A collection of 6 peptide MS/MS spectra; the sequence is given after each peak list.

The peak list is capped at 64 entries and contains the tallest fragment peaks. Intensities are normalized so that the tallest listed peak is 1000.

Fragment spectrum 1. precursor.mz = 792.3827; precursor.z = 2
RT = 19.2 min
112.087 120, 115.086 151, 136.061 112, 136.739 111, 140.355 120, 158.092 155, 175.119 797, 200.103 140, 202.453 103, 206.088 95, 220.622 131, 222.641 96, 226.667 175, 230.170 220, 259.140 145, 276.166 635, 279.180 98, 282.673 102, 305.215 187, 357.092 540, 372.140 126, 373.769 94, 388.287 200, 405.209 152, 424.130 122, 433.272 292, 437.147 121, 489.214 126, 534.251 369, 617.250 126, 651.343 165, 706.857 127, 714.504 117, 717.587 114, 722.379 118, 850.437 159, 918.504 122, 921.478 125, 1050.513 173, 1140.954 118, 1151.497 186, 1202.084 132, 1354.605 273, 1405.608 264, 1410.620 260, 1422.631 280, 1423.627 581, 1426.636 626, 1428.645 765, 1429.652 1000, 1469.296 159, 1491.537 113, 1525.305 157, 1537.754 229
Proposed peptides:
1. [TMTpro]-QSMAQAEEETR (0.99)
Calculated monoisotopic mass: 1582.7582 Da; Precursor error: -4.6 ppm; Explained intensity: 31%; Order taken from the database: S2-M3
Peak annotations: {"y1": 175.119, "y2": 276.166, "y3": 405.209, "y4": 534.251, "y10": 1151.497, "b1": 433.272, "b3": 651.343, "b4": 722.379, "b5": 850.437, "b6": 921.478, "b7": 1050.513, "y1-NH3": 158.092, "y2-NH3": 259.140, "immonium R-NH3": 112.087, "tag ion": 305.215}

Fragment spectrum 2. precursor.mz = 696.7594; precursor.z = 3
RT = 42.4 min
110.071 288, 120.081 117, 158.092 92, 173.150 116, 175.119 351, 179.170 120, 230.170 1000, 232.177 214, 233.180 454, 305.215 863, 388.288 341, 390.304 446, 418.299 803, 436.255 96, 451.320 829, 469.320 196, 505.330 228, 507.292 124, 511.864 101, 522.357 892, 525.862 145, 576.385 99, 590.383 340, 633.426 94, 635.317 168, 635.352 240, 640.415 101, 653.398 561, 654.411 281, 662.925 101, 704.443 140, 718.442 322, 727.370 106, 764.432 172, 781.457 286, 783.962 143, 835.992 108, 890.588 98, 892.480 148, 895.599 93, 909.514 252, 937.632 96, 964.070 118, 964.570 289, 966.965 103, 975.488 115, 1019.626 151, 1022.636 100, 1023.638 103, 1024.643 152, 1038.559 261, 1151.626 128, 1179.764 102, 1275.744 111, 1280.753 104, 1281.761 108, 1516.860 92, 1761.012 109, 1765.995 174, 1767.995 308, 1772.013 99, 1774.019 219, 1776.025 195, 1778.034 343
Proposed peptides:
1. [TMTpro]-ISK[TMTpro]LEQQMAK[TMTpro] (0.99)
Calculated monoisotopic mass: 2087.2594 Da; Precursor error: -1.5 ppm; Explained intensity: 50%; Order taken from the database: none
Peak annotations: {"y1": 451.320, "y2": 522.357, "y3": 653.398, "y4": 781.457, "y5": 909.514, "y6": 1038.559, "y9 2+": 835.992, "b1": 418.299, "b2": 505.330, "b3": 937.632, "b3 2+": 469.320, "b4 2+": 525.862, "b5": 1179.764, "b5 2+": 590.383, "b6 2+": 654.411, "b7 2+": 718.442, "b8 2+": 783.962, "y4-NH3": 764.432, "y5-NH3": 892.480, "a1": 390.304, "int SK[TMTpro]L": 633.426, "tag ion": 305.215}

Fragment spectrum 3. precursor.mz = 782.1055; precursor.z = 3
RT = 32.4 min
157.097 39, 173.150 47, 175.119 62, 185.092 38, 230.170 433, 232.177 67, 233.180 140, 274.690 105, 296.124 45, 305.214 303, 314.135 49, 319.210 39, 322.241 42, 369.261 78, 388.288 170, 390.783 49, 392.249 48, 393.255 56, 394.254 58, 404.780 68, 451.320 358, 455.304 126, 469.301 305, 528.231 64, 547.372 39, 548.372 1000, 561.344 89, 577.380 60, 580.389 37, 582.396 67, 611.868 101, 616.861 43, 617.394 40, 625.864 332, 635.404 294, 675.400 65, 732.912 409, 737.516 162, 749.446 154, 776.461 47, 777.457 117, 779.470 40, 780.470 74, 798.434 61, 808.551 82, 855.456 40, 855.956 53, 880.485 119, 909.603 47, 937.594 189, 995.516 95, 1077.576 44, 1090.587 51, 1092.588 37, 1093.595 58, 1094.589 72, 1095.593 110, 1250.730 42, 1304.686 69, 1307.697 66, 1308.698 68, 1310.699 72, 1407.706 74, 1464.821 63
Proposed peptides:
1. [TMTpro]-K[TMTpro]AEPSEVDMNSPK[TMTpro] (0.99)
Calculated monoisotopic mass: 2343.2926 Da; Precursor error: +0.9 ppm; Explained intensity: 67%; Order taken from the database: P4-S5
Peak annotations: {"y1": 451.320, "y2": 548.372, "y2 2+": 274.690, "y3": 635.404, "y4": 749.446, "y5": 880.485, "y6": 995.516, "y7": 1094.589, "y10": 1407.706, "b1": 737.516, "b1 2+": 369.261, "b2": 808.551, "b2 2+": 404.780, "b3": 937.594, "b3 2+": 469.301, "b5 2+": 561.344, "b6": 1250.730, "b6 2+": 625.864, "b7 2+": 675.400, "b8": 1464.821, "b8 2+": 732.912, "b9 2+": 798.434, "b10 2+": 855.456, "y3-H2O": 617.394, "b6-H2O 2+": 616.861, "a3": 909.603, "int PS-CO": 157.097, "int PS": 185.092, "int EPS-H2O": 296.124, "int EPS": 314.135, "int PSEVD": 528.231, "tag ion": 305.214, "b10 2+ 13C": 855.956}

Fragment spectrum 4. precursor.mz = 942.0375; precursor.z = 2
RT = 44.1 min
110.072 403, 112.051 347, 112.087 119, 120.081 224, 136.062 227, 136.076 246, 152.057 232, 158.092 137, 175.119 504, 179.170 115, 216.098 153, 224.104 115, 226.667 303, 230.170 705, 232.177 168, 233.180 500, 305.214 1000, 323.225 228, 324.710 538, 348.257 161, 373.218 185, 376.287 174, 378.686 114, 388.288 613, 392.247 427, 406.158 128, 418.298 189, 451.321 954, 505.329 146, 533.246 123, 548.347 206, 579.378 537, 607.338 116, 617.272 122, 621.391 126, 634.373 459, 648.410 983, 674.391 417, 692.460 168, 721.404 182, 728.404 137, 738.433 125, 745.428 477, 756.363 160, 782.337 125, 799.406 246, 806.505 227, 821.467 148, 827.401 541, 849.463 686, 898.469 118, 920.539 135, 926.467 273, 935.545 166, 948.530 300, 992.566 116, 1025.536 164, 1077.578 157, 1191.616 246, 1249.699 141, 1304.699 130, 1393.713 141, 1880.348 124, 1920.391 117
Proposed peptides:
1. [TMTpro]-SLESQVENLQK[TMTpro] (0.99)
Calculated monoisotopic mass: 1882.0657 Da; Precursor error: -2.8 ppm; Explained intensity: 34%; Order taken from the database: none
Peak annotations: {"y1": 451.321, "y2": 579.378, "y3": 692.460, "y4": 806.505, "y5": 935.545, "y8": 1249.699, "b1": 392.247, "b2": 505.329, "b3": 634.373, "b4": 721.404, "b5": 849.463, "b6": 948.530, "b7": 1077.578, "b8": 1191.616, "b9": 1304.699, "a5": 821.467, "a6": 920.539, "tag ion": 305.214}

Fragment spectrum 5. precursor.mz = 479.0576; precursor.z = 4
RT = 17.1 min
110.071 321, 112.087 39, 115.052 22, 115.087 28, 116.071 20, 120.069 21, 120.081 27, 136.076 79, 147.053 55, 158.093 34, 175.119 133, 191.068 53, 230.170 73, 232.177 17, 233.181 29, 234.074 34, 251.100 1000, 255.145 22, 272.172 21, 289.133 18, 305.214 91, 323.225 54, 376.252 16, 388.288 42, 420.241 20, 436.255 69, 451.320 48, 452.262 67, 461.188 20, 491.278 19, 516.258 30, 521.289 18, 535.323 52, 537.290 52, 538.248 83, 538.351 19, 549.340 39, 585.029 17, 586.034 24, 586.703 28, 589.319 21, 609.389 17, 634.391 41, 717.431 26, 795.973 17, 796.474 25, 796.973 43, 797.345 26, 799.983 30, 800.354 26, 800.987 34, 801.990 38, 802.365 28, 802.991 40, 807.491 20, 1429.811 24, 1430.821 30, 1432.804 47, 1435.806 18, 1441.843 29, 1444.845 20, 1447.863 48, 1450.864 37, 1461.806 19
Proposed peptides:
1. [TMTpro]-GK[TMTpro]VGRPTASK[TMTpro] (0.90)
Calculated monoisotopic mass: 1912.2040 Da; Precursor error: -1.4 ppm; Explained intensity: 7%; Order taken from the database: G1-R5, P6-T7
Peak annotations: {"y1": 451.320, "y2": 538.351, "y3": 609.389, "y5": 807.491, "immonium R-NH3": 112.087, "tag ion": 305.214}

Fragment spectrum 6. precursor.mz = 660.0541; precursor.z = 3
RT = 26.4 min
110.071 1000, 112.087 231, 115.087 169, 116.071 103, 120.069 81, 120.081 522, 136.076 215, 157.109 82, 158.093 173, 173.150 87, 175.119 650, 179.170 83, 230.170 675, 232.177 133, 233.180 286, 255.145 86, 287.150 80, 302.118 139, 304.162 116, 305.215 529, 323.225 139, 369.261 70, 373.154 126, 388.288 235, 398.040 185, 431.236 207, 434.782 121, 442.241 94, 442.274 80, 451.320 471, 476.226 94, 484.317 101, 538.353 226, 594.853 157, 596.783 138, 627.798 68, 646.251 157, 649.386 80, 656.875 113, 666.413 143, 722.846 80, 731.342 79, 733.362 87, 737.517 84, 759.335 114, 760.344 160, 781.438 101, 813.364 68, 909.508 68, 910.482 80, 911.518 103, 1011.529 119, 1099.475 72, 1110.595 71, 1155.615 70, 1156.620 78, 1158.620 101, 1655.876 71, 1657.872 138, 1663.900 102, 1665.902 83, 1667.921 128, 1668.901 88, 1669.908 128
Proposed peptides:
1. [TMTpro]-K[TMTpro]MVTEDQSK[TMTpro] (0.99)
Calculated monoisotopic mass: 1977.1386 Da; Precursor error: +0.9 ppm; Explained intensity: 22%; Order taken from the database: none
Peak annotations: {"y1": 451.320, "y2": 538.353, "y3": 666.413, "y4": 781.438, "y5": 910.482, "y6": 1011.529, "y7": 1110.595, "b1": 737.517, "b1 2+": 369.261, "b2 2+": 434.782, "b3 2+": 484.317, "b6 2+": 656.875, "y3-NH3": 649.386, "tag ion": 305.215}

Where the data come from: The sample is from Homo sapiens. Experimental condition: strain: LNCaP; material: nuclear lysate. Protein digestion was performed with trypsin. Which instrument and fragmentation? Orbitrap Exploris 480 and HCD.